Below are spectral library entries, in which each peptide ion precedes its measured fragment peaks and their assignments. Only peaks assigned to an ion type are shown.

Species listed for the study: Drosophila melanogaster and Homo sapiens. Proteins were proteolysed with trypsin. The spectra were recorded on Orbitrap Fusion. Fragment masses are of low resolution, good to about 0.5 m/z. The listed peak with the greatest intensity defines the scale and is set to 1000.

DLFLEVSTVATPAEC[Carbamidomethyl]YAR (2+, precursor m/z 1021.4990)
peak 120.07 I=173 "Imm-F";
peak 175.11 I=77 "y1";
peak 201.12 I=93 "a2";
peak 229.09 I=236 "b2";
peak 358.14 I=57 "b3-H2O";
peak 376.11 I=434 "b3";
peak 377.08 I=112 "b3 13C";
peak 461.24 I=60 "a4";
peak 471.20 I=56 "b4-H2O";
peak 489.21 I=249 "b4";
peak 490.17 I=96 "b4 13C";
peak 569.15 I=114 "y4";
peak 590.25 I=88 "a5";
peak 600.24 I=47 "b5-H2O";
peak 618.17 I=314 "b5";
peak 619.13 I=155 "b5 13C";
peak 689.23 I=71 "a6";
peak 699.19 I=50 "b6-H2O";
peak 717.28 I=320 "b6";
peak 718.28 I=171 "b6 13C";
peak 804.38 I=56 "b7";
peak 849.22 I=55 "y7-NH3";
peak 866.26 I=729 "y7";
peak 867.25 I=453 "y7 13C";
peak 887.28 I=88 "b8-H2O";
peak 967.28 I=446 "y8";
peak 986.42 I=87 "b9-H2O";
peak 987.48 I=67 "b9-H2O 13C";
peak 1038.37 I=1000 "y9";
peak 1039.34 I=667 "y9 13C";
peak 1137.39 I=248 "y10";
peak 1138.38 I=191 "y10 13C";
peak 1238.44 I=115 "y11";
peak 1239.49 I=98 "y11 13C";
peak 1325.45 I=103 "y12";
peak 1326.46 I=102 "y12 13C"
Est. probability: 99%

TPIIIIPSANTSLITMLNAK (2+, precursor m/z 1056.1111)
peak 171.04 I=42 "a2";
peak 199.07 I=104 "b2";
peak 294.12 I=71 "b3-H2O";
peak 312.12 I=462 "b3";
peak 332.15 I=33 "y3";
peak 397.19 I=171 "a4";
peak 407.20 I=83 "b4-H2O";
peak 425.21 I=881 "b4";
peak 426.19 I=155 "b4 13C";
peak 445.19 I=51 "y4";
peak 510.26 I=186 "a5";
peak 520.25 I=185 "b5-H2O";
peak 521.16 I=48 "b5-H2O 13C";
peak 538.23 I=1000 "b5";
peak 539.19 I=198 "b5 13C";
peak 576.18 I=46 "y5";
peak 623.30 I=104 "a6";
peak 633.27 I=117 "b6-H2O";
peak 634.22 I=39 "b6-H2O 13C";
peak 651.30 I=227 "b6";
peak 652.27 I=76 "b6 13C";
peak 677.32 I=158 "y6";
peak 730.74 I=98 "y14++";
peak 787.26 I=60 "y15++";
peak 790.31 I=75 "y7";
peak 903.44 I=29 "y8";
peak 990.39 I=38 "y9";
peak 1205.64 I=28 "y11";
peak 1460.62 I=288 "y14";
peak 1461.60 I=129 "y14 13C";
peak 1573.67 I=41 "y15";
peak 1574.68 I=31 "y15 13C"
Est. probability: 99%

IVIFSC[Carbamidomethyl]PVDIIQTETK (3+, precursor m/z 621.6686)
peak 120.10 I=272 "Imm-F";
peak 147.09 I=129 "y1";
peak 185.12 I=843 "a2";
peak 213.13 I=659 "b2";
peak 248.10 I=277 "y2";
peak 326.18 I=216 "b3";
peak 377.07 I=249 "y3";
peak 474.07 I=116 "y8++";
peak 478.21 I=426 "y4";
peak 479.17 I=155 "y4 13C";
peak 572.33 I=326 "y10++";
peak 588.19 I=245 "y5-H2O";
peak 589.16 I=323 "y5-NH3";
peak 590.11 I=143 "y5-NH3 13C";
peak 606.18 I=420 "y5";
peak 629.24 I=111 "b11++";
peak 719.24 I=664 "y6";
peak 832.39 I=240 "y7";
peak 833.36 I=136 "y7 13C";
peak 866.44 I=124 "y15-H2O++";
peak 947.37 I=1000 "y8";
peak 948.32 I=531 "y8 13C";
peak 1143.47 I=325 "y10"
Est. probability: 99%